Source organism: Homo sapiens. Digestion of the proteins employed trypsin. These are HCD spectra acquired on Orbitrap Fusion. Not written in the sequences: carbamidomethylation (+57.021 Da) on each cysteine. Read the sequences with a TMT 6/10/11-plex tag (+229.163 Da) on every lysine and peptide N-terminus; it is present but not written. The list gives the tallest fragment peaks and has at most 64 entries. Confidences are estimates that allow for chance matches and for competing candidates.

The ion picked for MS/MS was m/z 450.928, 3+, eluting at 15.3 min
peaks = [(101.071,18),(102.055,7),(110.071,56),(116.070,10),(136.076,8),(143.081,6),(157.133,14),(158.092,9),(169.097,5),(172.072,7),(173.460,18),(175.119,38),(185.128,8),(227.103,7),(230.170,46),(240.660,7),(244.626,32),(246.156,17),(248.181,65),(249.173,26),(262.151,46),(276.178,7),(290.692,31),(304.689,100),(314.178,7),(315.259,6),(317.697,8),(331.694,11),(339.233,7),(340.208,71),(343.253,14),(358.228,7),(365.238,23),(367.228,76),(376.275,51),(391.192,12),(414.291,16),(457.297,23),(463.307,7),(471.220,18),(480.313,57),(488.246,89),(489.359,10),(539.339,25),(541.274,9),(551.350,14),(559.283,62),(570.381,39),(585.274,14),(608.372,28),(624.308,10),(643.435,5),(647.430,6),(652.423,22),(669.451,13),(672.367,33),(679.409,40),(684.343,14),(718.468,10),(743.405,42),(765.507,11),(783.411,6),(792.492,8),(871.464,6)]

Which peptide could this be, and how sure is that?
HLQALAPESR
Chance of being right: 99%

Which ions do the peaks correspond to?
{"y1 +R": 175.119, "y2 +S": 262.151, "y3 +E": 391.192, "y4 +P": 488.246, "y4++": 244.626, "y5 +A": 559.283, "y6 +L": 672.367, "y7 +A": 743.405, "y8 +Q": 871.464, "b1 +H": 367.228, "b2 +L": 480.313, "b2++": 240.660, "b3 +Q": 608.372, "b3++": 304.689, "b4 +A": 679.409, "b4++": 340.208, "b5 +L": 792.492, "y1-NH3": 158.092, "y4-NH3": 471.220, "y5-H2O": 541.274, "b4-NH3++": 331.694, "a1": 339.233, "internal AL-CO": 157.133, "internal AP": 169.097, "internal AL": 185.128, "internal PE": 227.103, "immonium Q": 101.071, "immonium E": 102.055, "immonium H": 110.071, "tag ion": 230.170}
Probably mixed in: GAVIVVSHDAR/3 at m/z 451.60, with y2 246.156, b2 358.228, b3 457.297, b4 570.381, y5 585.274, b5 669.451, y6 684.343, y7 783.411